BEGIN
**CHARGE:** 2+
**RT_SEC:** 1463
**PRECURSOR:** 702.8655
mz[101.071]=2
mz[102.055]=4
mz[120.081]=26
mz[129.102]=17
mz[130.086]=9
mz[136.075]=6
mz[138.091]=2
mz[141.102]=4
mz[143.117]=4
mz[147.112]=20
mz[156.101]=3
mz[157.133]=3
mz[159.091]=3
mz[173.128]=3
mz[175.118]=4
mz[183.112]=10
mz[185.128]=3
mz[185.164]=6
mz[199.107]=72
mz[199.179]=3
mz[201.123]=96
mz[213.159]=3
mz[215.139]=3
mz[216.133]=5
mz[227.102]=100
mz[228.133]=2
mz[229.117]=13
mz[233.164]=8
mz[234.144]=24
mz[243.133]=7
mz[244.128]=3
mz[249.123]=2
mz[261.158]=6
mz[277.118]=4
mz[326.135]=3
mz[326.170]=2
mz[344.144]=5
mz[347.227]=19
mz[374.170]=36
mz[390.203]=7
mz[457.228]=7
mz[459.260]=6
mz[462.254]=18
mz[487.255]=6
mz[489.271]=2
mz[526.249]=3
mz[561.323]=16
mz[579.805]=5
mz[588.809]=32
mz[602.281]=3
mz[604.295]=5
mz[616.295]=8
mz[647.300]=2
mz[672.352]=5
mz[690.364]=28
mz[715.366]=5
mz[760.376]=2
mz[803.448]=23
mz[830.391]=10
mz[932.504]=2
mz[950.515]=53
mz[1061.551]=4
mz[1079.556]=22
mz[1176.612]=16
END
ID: DLPEFIEVDLSK - 99%
PTMs: none; Elemental formula: C64H101N13O22; Calculated monoisotopic mass: 1403.7184 Da; Intensity explained: 89%; Backbone bonds with an ion: 10 of 11; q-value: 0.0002; Measured neutral mass: 1403.716 Da; Stretches of unproven order: D1-L2
Interpreted peaks: 147.11 is y1; 234.14 is y2; 347.23 is y3; 462.25 is y4; 561.32 is y5; 690.36 is y6; 803.45 is y7; 950.52 is y8; 1079.56 is y9; 1176.61 is y10; 588.81 is y10++; 229.12 is b2; 326.17 is b3; 602.28 is b5; 715.37 is b6; 129.10 is y1-H2O; 130.09 is y1-NH3; 216.13 is y2-H2O; 672.35 is y6-H2O; 932.50 is y8-H2O; 1061.55 is y9-H2O; 579.81 is y10-H2O++; 201.12 is a2; 199.11 is PE-CO internal; 215.14 is IE-CO internal; 227.10 is PE internal; 233.16 is FI-CO internal; 243.13 is IE internal; 249.12 is EF-CO internal; 261.16 is FI internal; 277.12 is EF internal; 326.14 is EVD-H2O internal; 344.14 is EVD internal; 374.17 is PEF internal; 390.20 is EFI internal; 457.23 is IEVD internal; 487.26 is LPEF internal; 489.27 is FIEV internal; 616.30 is PEFIE internal; 102.06 is immonium E; 120.08 is immonium F

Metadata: Cleavage enzyme: trypsin. Precursors were fragmented using HCD; instrument: Q Exactive HF.